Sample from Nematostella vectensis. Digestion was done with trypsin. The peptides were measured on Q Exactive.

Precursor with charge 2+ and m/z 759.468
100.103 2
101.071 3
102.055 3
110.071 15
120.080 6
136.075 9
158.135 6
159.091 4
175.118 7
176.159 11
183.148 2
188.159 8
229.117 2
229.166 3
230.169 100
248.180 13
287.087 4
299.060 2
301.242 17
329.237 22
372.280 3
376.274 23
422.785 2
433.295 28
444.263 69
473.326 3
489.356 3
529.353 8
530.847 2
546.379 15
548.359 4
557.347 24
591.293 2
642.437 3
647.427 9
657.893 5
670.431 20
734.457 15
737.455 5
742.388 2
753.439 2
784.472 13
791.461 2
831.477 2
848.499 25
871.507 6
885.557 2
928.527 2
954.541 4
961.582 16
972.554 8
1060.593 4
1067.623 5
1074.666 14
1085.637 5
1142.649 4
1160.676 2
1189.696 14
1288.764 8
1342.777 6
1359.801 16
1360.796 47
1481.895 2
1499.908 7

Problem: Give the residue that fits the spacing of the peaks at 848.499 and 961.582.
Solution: The separation is 113.083, consistent with leucine or isoleucine (L/I) at residue mass 113.084.

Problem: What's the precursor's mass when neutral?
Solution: With 1.00728 as the proton mass, (m/z − 1.00728) × 2 = 1516.921 Da.

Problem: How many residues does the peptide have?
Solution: A total of 10 residues.

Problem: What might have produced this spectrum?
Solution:
* [TMT6plex]-VDIINSTLGK[TMT6plex] (very strong)

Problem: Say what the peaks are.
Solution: 230.169 tag ion | 444.263 b2 | 433.295 y2 | 848.499 y6 | 557.347 b3 | 376.274 y1 | 329.237 b1 | 670.431 b4 | 301.242 a1 | 961.582 y7 | 546.379 y3 | 734.457 y5 | 1074.666 y8 | 1189.696 y9 | 784.472 b5 | 647.427 y4 | 529.353 a3 | 972.554 b7 | 871.507 b6 | 1085.637 b8 | 1067.623 b8-H2O | 954.541 b7-H2O | 1142.649 b9 | 642.437 a4 | 831.477 y6-NH3 | 229.117 internal-DI

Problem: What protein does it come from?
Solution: Aminotransferase class I/classII large domain-containing protein (NEMVEDRAFT_v1g113623, A7SCT4), residues 247 to 256.

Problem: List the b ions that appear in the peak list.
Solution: b1, b2, b3, b4, b5, b6, b7, b8 and b9.

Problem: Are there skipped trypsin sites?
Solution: No site was missed.

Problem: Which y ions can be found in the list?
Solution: y1, y2, y3, y4, y5, y6, y7, y8 and y9.